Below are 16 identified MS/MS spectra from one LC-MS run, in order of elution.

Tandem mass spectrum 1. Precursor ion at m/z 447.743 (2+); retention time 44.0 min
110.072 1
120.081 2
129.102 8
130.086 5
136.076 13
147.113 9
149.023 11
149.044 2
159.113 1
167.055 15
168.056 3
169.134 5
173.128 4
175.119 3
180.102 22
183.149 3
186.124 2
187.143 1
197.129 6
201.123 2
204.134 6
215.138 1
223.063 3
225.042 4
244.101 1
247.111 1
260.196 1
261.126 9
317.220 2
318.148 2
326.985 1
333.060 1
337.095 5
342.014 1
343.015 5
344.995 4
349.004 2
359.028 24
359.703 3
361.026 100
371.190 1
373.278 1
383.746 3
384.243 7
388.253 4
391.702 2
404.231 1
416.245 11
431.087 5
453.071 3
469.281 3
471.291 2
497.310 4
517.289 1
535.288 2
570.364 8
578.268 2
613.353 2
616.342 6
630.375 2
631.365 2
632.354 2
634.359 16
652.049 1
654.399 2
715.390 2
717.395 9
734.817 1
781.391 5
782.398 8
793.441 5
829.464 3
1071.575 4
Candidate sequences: {"IM[+15.9949]VM[+15.9949]ALGK": "90%"}
Bonds covered: 7 of 7
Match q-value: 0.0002
Fragment assignments: 147.113 = y1+, 204.134 = y2+, 317.220 = y3+, 388.253 = y4+, 535.288 = y5+, 634.359 = y6+, 781.391 = y7+, 261.126 = b2+, 578.268 = b5+, 129.102 = y1-H2O+, 130.086 = y1-NH3+, 186.124 = y2-H2O+, 471.291 = y5-CH4SO+, 570.364 = y6-CH4SO+, 717.395 = y7-CH4SO+, 197.129 = b2-CH4SO+

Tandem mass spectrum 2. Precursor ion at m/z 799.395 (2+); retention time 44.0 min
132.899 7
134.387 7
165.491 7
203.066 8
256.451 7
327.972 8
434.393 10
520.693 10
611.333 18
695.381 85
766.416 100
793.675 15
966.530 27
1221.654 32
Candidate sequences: {"SDSSPSASIAPTGPAPR": "90%"}
Bonds covered: 5 of 16
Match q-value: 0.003
Protein match: 2-oxoglutarate dehydrogenase, mitochondrial (Ogdh2, Q95T35)
Fragment assignments: 695.381 = y7+, 766.416 = y8+, 966.530 = y10+, 1221.654 = y13+, 611.333 = y13++, 203.066 = b2+

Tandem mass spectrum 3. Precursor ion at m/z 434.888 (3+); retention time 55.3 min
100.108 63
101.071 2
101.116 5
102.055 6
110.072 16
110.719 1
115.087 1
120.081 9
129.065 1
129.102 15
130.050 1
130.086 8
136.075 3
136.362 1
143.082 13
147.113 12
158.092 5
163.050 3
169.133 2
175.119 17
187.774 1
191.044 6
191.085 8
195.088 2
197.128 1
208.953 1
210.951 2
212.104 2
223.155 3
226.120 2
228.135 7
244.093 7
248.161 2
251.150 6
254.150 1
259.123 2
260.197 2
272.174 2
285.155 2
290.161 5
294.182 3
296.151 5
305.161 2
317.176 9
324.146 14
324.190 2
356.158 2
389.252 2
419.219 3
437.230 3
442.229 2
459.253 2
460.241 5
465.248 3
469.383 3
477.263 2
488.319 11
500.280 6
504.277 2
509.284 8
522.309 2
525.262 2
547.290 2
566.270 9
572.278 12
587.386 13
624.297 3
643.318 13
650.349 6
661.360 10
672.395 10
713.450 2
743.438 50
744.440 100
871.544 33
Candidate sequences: {"HWIELM[+15.9949]QTTK": "90%"}
Bonds covered: 7 of 9
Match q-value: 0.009
Protein match: Male fertility factor kl5 (kl-5, Q5LJN5)
Fragment assignments: 147.113 = y1+, 248.161 = y2+, 477.263 = y4+, 624.297 = y5+, 324.146 = b2+, 437.230 = b3+, 566.270 = b4+, 129.102 = y1-H2O+, 130.086 = y1-NH3+, 459.253 = y4-H2O+, 460.241 = y4-NH3+, 419.219 = b3-H2O+, 296.151 = a2+, 101.071 = immonium Q, 102.055 = immonium E, 110.072 = immonium H

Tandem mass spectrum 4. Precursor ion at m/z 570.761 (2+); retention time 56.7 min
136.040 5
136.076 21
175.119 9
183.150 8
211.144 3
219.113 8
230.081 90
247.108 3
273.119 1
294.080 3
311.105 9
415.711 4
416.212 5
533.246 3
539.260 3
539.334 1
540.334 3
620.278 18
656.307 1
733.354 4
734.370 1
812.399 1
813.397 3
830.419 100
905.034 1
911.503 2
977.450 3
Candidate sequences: {"YM[+15.9949]PISGWDR": "99%"}
Bonds covered: 5 of 8
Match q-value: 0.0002
Protein match: Male fertility factor kl5 (kl-5, Q5LJN5)
Fragment assignments: 175.119 = y1+, 533.246 = y4+, 620.278 = y5+, 830.419 = y7+, 415.711 = y7++, 977.450 = y8+, 311.105 = b2+, 273.119 = y2-NH3+, 812.399 = y7-H2O+, 247.108 = b2-CH4SO+, 183.150 = PI-CO internal, 211.144 = PI internal, 656.307 = PISGWD internal, 136.076 = immonium Y

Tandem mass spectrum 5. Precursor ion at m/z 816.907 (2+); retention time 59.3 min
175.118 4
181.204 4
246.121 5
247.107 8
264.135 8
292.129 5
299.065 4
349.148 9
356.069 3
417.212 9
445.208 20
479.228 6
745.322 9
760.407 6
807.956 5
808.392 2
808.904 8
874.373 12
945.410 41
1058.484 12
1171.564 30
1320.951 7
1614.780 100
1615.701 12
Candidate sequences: {"QYGILLAEHEAC[+57.0215]TK": "99%"}
Bonds covered: 8 of 13
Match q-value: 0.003
Protein match: Dynein axonemal heavy chain 7 (Dhc36C, A0A6H2EJG3)
Fragment assignments: 479.228 = y4+, 745.322 = y6+, 874.373 = y7+, 945.410 = y8+, 1058.484 = y9+, 1171.564 = y10+, 292.129 = b2+, 349.148 = b3+, 445.208 = b4-NH3+, 264.135 = a2+, 808.392 = precursor-NH3++

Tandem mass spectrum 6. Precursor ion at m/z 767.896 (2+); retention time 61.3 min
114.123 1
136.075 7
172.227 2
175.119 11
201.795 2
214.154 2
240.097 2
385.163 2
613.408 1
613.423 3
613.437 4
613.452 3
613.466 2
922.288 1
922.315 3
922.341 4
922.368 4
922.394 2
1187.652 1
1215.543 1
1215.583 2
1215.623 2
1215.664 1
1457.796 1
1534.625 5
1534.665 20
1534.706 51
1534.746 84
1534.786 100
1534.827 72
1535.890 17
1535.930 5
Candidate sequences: {"YRDENEDILVLR": "90%"}
Bonds covered: 3 of 11
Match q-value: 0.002
Protein match: Dynein axonemal heavy chain 7 (Dhc36C, A0A6H2EJG3)
Fragment assignments: 175.119 = y1+, 613.437 = y5+, 1215.623 = y10+, 922.341 = b7+, 1534.786 = precursor+, 136.075 = immonium Y

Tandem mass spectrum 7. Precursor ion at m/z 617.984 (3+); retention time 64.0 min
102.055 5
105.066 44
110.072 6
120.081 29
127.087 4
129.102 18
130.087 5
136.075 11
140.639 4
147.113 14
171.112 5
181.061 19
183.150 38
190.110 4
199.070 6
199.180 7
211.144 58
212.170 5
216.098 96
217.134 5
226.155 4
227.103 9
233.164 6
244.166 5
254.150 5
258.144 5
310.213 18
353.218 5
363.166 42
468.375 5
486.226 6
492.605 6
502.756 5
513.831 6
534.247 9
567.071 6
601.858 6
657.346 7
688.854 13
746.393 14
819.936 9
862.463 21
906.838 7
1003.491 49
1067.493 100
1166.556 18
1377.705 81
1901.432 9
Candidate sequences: {"SQFLPLVPHATHEM[+15.9949]TK": "90%"}
Bonds covered: 6 of 15
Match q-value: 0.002
Protein match: Cilia- and flagella-associated protein 43 (Dmel\CG17687, Q9VU57)
Fragment assignments: 147.113 = y1+, 1067.493 = y9+, 534.247 = y9++, 1166.556 = y10+, 688.854 = y12++, 216.098 = b2+, 363.166 = b3+, 129.102 = y1-H2O+, 130.087 = y1-NH3+, 1003.491 = y9-CH4SO+, 199.070 = b2-NH3+, 310.213 = PLV internal, 102.055 = immonium E, 110.072 = immonium H, 120.081 = immonium F

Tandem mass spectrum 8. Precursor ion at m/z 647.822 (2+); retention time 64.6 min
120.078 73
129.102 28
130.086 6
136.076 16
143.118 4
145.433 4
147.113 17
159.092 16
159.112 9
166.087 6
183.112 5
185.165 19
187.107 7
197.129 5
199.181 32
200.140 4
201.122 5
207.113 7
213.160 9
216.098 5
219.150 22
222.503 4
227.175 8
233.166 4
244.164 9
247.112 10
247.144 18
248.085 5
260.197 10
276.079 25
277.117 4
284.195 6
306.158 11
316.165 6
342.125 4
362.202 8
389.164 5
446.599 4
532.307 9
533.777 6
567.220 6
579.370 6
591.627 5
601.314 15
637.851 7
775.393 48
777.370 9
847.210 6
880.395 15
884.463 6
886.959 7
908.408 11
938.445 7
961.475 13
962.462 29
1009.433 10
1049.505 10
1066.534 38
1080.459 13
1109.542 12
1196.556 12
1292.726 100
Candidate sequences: {"VSFWNEGLNTK": "99%"}
Bonds covered: 6 of 10
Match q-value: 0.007
Fragment assignments: 147.113 = y1+, 362.202 = y3+, 532.307 = y5+, 775.393 = y7+, 961.475 = y8+, 187.107 = b2+, 129.102 = y1-H2O+, 130.086 = y1-NH3+, 316.165 = b3-H2O+, 159.112 = a2+, 120.078 = immonium F, 159.092 = immonium W

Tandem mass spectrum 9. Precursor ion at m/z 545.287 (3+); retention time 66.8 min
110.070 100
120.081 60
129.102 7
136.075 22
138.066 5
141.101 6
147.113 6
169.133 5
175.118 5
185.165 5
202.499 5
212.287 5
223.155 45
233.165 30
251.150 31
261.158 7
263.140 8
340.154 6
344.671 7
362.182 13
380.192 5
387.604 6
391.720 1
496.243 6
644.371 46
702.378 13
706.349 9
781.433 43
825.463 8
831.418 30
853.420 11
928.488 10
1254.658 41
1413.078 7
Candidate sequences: {"HLEPASAFHLELNR": "90%"}
Bonds covered: 6 of 13
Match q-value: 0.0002
Protein match: Acetyl-CoA carboxylase, isoform A (Acc, A1Z784)
Fragment assignments: 175.118 = y1+, 644.371 = y5+, 781.433 = y6+, 928.488 = y7+, 1254.658 = y11+, 251.150 = b2+, 380.192 = b3+, 706.349 = b7+, 853.420 = b8+, 362.182 = b3-H2O+, 344.671 = b7-H2O++, 223.155 = a2+, 110.070 = immonium H, 120.081 = immonium F

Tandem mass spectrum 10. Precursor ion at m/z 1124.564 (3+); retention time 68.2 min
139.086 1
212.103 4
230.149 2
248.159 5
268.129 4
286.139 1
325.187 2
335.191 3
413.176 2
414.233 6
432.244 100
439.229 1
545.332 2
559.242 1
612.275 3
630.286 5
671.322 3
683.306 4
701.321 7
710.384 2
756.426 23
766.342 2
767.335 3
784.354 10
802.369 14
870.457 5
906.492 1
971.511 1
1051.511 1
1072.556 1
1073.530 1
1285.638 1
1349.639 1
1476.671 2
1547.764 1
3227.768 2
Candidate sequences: {"SGAGSAQAATPGLSQGIGLTVAQEM[+15.9949]TTNPNIPSTK": "90%"}
Bonds covered: 14 of 34
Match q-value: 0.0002
Fragment assignments: 248.159 = y2+, 335.191 = y3+, 432.244 = y4+, 545.332 = y5+, 756.426 = y7+, 870.457 = y8+, 971.511 = y9+, 1072.556 = y10+, 1476.671 = y13+, 1547.764 = y14+, 1285.638 = y25++, 559.242 = b7+, 630.286 = b8+, 701.321 = b9+, 802.369 = b10+, 230.149 = y2-H2O+, 414.233 = y4-H2O+, 413.176 = b6-H2O+, 612.275 = b8-H2O+, 683.306 = b9-H2O+, 784.354 = b10-H2O+, 1051.511 = b13-H2O+, 212.103 = NP internal, 268.129 = PST-H2O internal, 286.139 = PST internal, 325.187 = PNI internal, 439.229 = NPNI internal

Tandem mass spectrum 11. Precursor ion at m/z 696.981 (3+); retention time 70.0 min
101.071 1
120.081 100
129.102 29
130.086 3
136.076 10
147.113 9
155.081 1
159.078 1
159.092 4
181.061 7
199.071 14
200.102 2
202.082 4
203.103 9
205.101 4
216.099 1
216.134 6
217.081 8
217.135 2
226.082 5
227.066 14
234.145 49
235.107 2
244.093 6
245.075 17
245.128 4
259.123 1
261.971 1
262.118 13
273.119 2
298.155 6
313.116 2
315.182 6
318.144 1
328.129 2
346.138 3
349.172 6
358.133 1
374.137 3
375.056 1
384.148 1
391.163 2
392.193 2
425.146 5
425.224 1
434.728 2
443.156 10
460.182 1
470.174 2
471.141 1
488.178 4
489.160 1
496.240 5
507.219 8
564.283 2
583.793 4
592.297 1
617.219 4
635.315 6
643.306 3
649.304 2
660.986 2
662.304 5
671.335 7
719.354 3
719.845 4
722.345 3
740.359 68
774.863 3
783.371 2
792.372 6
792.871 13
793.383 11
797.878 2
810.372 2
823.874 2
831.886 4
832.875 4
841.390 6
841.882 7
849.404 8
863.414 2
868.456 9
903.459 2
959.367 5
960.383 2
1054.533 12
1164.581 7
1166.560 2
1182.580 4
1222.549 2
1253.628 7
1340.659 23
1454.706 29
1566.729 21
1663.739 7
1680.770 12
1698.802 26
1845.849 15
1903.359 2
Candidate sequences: {"EDFNENSAQWKPFFDSK": "99%"}
Bonds covered: 15 of 16
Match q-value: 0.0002
Protein match: Dynein axonemal heavy chain 7 (Dhc36C, A0A6H2EJG3)
Fragment assignments: 147.113 = y1+, 234.145 = y2+, 349.172 = y3+, 496.240 = y4+, 643.306 = y5+, 740.359 = y6+, 868.456 = y7+, 434.728 = y7++, 1054.533 = y8+, 1182.580 = y9+, 1253.628 = y10+, 1340.659 = y11+, 1454.706 = y12+, 792.372 = y13++, 849.404 = y14++, 245.075 = b2+, 129.102 = y1-H2O+, 130.086 = y1-NH3+, 216.134 = y2-H2O+, 722.345 = y6-H2O+, 1164.581 = y9-H2O+, 1566.729 = y13-NH3+, 783.371 = y13-H2O++, 1680.770 = y14-NH3+, 227.066 = b2-H2O+, 374.137 = b3-H2O+, 488.178 = b4-H2O+, 489.160 = b4-NH3+, 617.219 = b5-H2O+, 217.081 = a2+, 159.078 = SA internal, 200.102 = AQ internal, 202.082 = NS internal, 216.099 = NE-CO internal, 217.135 = PF-CO internal, 226.082 = NE-H2O internal, 244.093 = NE internal, 245.128 = PF internal, 262.118 = FN internal, 273.119 = NSA internal, 315.182 = WK internal, 358.133 = NEN internal, 391.163 = FNE internal, 392.193 = PFF internal, 507.219 = PFFD internal, 101.071 = immonium Q, 120.081 = immonium F, 159.092 = immonium W

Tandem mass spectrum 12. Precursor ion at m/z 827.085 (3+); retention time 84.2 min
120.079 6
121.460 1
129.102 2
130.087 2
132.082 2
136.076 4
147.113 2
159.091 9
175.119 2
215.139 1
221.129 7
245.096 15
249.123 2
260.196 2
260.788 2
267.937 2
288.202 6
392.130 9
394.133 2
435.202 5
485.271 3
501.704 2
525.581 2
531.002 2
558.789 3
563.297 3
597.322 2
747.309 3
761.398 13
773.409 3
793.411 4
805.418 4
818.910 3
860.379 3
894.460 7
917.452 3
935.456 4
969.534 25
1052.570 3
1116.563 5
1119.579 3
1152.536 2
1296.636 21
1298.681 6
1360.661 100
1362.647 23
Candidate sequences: {"TFWLTTNAAIPM[+15.9949]M[+15.9949]PVENIEIR": "90%"}
Bonds covered: 9 of 20
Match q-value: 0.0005
Fragment assignments: 175.119 = y1+, 288.202 = y2+, 773.409 = y6+, 969.534 = y8+, 485.271 = y8++, 1116.563 = y9+, 558.789 = y9++, 1360.661 = y11+, 249.123 = b2+, 435.202 = b3+, 935.456 = b8+, 1119.579 = b10+, 1052.570 = y9-CH4SO+, 917.452 = b8-H2O+, 221.129 = a2+, 215.139 = LT internal, 245.096 = PM[+15.9949] internal, 392.130 = PM[+15.9949]M[+15.9949] internal, 120.079 = immonium F, 159.091 = immonium W

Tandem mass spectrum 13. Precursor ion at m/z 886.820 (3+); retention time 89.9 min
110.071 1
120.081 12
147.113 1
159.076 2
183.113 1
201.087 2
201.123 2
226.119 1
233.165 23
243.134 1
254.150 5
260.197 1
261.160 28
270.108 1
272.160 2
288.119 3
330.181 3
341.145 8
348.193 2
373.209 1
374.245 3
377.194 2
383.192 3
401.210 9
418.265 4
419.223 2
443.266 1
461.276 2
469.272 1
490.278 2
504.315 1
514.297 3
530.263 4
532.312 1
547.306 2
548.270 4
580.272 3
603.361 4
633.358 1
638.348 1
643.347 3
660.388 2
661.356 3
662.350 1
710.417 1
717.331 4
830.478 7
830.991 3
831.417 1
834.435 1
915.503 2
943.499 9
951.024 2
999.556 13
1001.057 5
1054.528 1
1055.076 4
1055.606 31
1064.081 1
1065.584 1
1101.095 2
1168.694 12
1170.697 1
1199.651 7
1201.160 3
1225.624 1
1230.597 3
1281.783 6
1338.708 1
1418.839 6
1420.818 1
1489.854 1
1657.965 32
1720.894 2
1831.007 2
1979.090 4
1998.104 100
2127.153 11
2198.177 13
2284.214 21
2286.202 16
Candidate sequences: {"LFLSAEPAGDPAAHILPQGILESAIK": "99%"}
Bonds covered: 18 of 25
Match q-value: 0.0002
Protein match: Male fertility factor kl5 (kl-5, Q5LJN5)
Fragment assignments: 147.113 = y1+, 260.197 = y2+, 418.265 = y4+, 547.306 = y5+, 660.388 = y6+, 1055.606 = y10+, 1168.694 = y11+, 1281.783 = y12+, 1418.839 = y13+, 1657.965 = y16+, 915.503 = y18++, 951.024 = y19++, 1998.104 = y20+, 999.556 = y20++, 2127.153 = y21+, 1064.081 = y21++, 2198.177 = y22+, 1199.651 = y24++, 261.160 = b2+, 374.245 = b3+, 461.276 = b4+, 532.312 = b5+, 661.356 = b6+, 943.499 = b19++, 201.123 = y4-NH3++, 1055.076 = y21-H2O++, 443.266 = b4-H2O+, 514.297 = b5-H2O+, 643.347 = b6-H2O+, 233.165 = a2+, 504.315 = a5+, 633.358 = a6+, 159.076 = SA internal, 201.087 = AE internal, 226.119 = PQ internal, 243.134 = LE internal, 254.150 = LSA-H2O internal, 270.108 = GDP internal, 272.160 = LSA internal, 288.119 = SAE internal, 330.181 = FLS-H2O internal, 341.145 = PAGD internal, 348.193 = FLS internal, 377.194 = PAAH internal, 490.278 = PAAHI internal, 603.361 = PAAHIL internal, 638.348 = PQGILE internal, 110.071 = immonium H, 120.081 = immonium F

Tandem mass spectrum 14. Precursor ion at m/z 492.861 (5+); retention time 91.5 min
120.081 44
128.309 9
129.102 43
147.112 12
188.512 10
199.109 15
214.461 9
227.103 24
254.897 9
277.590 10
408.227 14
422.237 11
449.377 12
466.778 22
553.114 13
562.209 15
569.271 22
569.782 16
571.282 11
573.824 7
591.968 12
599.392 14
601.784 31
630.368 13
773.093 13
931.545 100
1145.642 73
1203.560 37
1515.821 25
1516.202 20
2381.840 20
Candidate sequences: {"NKKPHLNVVDLPEM[+15.9949]FLM[+15.9949]GAFK": "90%"}
Bonds covered: 6 of 20
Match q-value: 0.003
Protein match: MIP05510p (CG12973, Q9VP43)
Fragment assignments: 147.112 = y1+, 422.237 = y4+, 569.271 = y5+, 601.784 = y10++, 931.545 = b8+, 1145.642 = b10+, 129.102 = y1-H2O+, 569.782 = y10-CH4SO++, 408.227 = b7-NH3++, 199.109 = PE-CO internal, 227.103 = PE internal, 120.081 = immonium F

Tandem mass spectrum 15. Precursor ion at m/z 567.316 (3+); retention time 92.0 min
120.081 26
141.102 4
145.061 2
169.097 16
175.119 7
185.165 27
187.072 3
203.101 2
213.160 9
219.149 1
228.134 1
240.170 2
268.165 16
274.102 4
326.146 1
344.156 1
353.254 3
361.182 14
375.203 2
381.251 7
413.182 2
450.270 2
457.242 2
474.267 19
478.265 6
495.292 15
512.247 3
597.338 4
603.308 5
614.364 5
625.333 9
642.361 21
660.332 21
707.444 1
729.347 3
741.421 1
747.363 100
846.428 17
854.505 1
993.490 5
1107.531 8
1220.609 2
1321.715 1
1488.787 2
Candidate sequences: {"LVPAVLNFVSGELGER": "99%"}
Bonds covered: 12 of 15
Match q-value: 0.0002
Protein match: Dynein axonemal heavy chain 7 (Dhc36C, A0A6H2EJG3)
Fragment assignments: 175.119 = y1+, 361.182 = y3+, 474.267 = y4+, 603.308 = y5+, 660.332 = y6+, 747.363 = y7+, 846.428 = y8+, 993.490 = y9+, 1107.531 = y10+, 1220.609 = y11+, 213.160 = b2+, 381.251 = b4+, 707.444 = b7+, 854.505 = b8+, 344.156 = y3-NH3+, 457.242 = y4-NH3+, 729.347 = y7-H2O+, 185.165 = a2+, 353.254 = a4+, 141.102 = PA-CO internal, 145.061 = SG internal, 169.097 = PA internal, 187.072 = GE internal, 228.134 = LN internal, 268.165 = VPA internal, 274.102 = SGE internal, 375.203 = LNF internal, 495.292 = PAVLN internal, 642.361 = PAVLNF internal, 120.081 = immonium F

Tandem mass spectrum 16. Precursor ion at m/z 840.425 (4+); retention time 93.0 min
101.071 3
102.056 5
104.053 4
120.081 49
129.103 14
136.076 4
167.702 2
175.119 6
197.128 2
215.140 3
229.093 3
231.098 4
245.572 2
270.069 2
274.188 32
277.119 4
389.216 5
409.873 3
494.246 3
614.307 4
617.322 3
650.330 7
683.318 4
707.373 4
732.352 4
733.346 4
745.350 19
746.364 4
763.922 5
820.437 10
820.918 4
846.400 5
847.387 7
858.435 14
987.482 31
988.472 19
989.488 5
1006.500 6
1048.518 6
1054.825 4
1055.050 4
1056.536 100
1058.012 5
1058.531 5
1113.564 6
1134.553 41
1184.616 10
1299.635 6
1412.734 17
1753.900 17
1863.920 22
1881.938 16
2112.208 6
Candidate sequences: {"KQLDEMIEFITEQNNILDKPINDLDDVR": "99%"}
Bonds covered: 18 of 27
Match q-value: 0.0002
Protein match: Male fertility factor kl3 (kl-3, A8Y5B7)
Fragment assignments: 175.119 = y1+, 274.188 = y2+, 389.216 = y3+, 617.322 = y5+, 732.352 = y6+, 846.400 = y7+, 1056.536 = y9+, 1184.616 = y10+, 1299.635 = y11+, 650.330 = y11++, 1412.734 = y12+, 820.437 = y14++, 1753.900 = y15+, 1881.938 = y16+, 614.307 = b5+, 745.350 = b6+, 858.435 = b7+, 987.482 = b8+, 494.246 = b8++, 1134.553 = b9+, 1863.920 = y16-H2O+, 120.081 = b2-H2O++, 197.128 = IT-H2O internal, 215.140 = IT internal, 229.093 = NN internal, 231.098 = TE internal, 277.119 = EF internal, 101.071 = immonium Q, 102.056 = immonium E, 104.053 = immonium M

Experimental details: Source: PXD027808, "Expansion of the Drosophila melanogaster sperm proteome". Taxonomy: Drosophila melanogaster. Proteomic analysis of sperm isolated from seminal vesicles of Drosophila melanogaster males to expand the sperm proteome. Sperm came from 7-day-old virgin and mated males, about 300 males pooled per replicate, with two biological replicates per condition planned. Experimental condition: strain: w1118; material: sperm from seminal vesicles; time: 7 days old; medium: cornmeal medium. Proteolytic enzyme: trypsin. The instrument used was Q Exactive.